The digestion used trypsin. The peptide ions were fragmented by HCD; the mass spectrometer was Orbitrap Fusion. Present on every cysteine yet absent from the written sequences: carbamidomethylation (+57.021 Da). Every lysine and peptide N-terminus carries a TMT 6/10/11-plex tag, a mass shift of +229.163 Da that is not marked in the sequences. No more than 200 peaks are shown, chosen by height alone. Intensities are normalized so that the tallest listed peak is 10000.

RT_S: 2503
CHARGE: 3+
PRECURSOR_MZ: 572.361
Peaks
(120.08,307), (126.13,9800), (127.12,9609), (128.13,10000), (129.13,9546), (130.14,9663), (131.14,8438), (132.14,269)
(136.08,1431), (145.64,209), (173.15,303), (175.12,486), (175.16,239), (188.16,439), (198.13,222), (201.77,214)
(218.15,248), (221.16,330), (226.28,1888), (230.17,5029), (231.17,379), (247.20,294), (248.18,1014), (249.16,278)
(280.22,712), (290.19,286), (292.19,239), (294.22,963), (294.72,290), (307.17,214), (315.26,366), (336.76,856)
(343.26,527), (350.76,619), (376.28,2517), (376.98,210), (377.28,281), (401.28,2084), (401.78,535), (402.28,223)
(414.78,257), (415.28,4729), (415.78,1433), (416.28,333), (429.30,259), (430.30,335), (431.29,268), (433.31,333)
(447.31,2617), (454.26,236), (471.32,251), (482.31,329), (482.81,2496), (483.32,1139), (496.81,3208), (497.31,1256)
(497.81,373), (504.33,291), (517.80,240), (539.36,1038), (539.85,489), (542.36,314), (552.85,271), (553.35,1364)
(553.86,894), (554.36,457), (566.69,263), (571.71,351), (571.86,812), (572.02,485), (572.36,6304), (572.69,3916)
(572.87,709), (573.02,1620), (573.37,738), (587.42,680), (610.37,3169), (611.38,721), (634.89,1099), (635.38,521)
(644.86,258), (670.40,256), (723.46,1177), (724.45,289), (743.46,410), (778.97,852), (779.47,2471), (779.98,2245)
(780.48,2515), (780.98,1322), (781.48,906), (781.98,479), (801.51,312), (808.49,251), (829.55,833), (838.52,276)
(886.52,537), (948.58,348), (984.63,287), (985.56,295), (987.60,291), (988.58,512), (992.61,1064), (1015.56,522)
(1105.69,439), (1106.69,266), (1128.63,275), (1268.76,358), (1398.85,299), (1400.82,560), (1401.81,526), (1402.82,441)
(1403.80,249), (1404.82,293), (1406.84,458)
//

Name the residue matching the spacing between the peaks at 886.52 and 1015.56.
Gap 129.04: glutamate (E), residue mass 129.04.

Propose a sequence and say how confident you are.
1) KLEYIYAK	confident

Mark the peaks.
m/z 126.13: tag reporter
m/z 127.12: tag reporter
m/z 128.13: tag reporter
m/z 129.13: tag reporter
m/z 130.14: tag reporter
m/z 131.14: tag reporter
m/z 132.14: tag reporter 13C
m/z 136.08: immonium Y
m/z 230.17: cleaved tag
m/z 231.17: cleaved tag 13C
m/z 294.22: b1++
m/z 294.72: b1++ 13C
m/z 350.76: b2++
m/z 376.28: y1
m/z 377.28: y1 13C
m/z 415.28: b3++
m/z 415.78: b3++ 13C
m/z 416.28: b3++ 13C2
m/z 429.30: y2-H2O
m/z 447.31: y2
m/z 496.81: b4++
m/z 497.31: b4++ 13C
m/z 497.81: b4++ 13C2
m/z 553.35: b5++
m/z 553.86: b5++ 13C
m/z 554.36: b5++ 13C2
m/z 566.69: prec-NH3+++
m/z 572.36: prec+++
m/z 572.69: prec+++ 13C
m/z 573.02: prec+++ 13C2
m/z 587.42: b1
m/z 610.37: y3
m/z 611.38: y3 13C
m/z 634.89: b6++
m/z 635.38: b6++ 13C
m/z 670.40: b7++
m/z 723.46: y4
m/z 829.55: b3
m/z 886.52: y5
m/z 992.61: b4
m/z 1015.56: y6
m/z 1105.69: b5
m/z 1106.69: b5 13C
m/z 1268.76: b6

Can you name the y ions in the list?
y1, y2, y3, y4, y5 and y6.

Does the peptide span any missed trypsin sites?
No cut occurred after K1, so the count is 1.

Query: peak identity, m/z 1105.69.
The m/z 1105.69 peak is b5, meaning the first 5 residues (KLEYI), charge 1+.